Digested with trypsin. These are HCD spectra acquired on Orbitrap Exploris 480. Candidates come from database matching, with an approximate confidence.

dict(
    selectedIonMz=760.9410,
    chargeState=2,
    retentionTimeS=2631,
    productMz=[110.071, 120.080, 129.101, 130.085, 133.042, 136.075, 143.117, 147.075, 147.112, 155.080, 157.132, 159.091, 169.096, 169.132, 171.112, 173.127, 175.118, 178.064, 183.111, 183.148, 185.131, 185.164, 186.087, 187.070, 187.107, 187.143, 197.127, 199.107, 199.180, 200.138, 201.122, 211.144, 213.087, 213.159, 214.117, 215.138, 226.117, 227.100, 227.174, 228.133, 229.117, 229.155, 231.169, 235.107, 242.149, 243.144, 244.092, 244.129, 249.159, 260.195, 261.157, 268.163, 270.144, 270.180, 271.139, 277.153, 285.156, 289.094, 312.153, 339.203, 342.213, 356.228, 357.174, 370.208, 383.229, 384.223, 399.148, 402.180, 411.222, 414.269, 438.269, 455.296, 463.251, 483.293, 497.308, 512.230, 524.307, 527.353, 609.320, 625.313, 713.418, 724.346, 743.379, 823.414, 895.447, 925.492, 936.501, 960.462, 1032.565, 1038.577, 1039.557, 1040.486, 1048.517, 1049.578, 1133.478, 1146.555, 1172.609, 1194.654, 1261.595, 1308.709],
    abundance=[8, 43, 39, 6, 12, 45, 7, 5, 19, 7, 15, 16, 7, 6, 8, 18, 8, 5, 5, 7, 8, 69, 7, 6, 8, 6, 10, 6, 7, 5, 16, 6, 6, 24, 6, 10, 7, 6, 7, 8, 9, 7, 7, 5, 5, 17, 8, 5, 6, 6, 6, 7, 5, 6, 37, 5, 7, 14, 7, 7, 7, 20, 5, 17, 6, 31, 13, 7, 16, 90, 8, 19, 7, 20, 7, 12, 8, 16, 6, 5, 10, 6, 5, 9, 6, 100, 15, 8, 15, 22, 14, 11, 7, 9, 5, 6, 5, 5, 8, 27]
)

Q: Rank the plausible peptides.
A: VIGGGVIPDADIPGLK
Posterior probability: 0.99

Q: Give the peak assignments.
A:
y1: 147.11
y2: 260.20
y4: 414.27
y5: 527.35
y7: 713.42
y9: 925.49
y9^2: 463.25
y10: 1038.58
y14: 1308.71
b2: 213.16
b3: 270.18
b5: 384.22
b6: 483.29
y1-18: 129.10
y1-17: 130.09
a2: 185.16
a5: 356.23
a6: 455.30
int. GGV: 214.12
int. IGG: 228.13
int. IPG: 268.16
int. GGGV: 271.14
int. IGGG: 285.16
int. PDAD: 399.15
int. PDADI: 512.23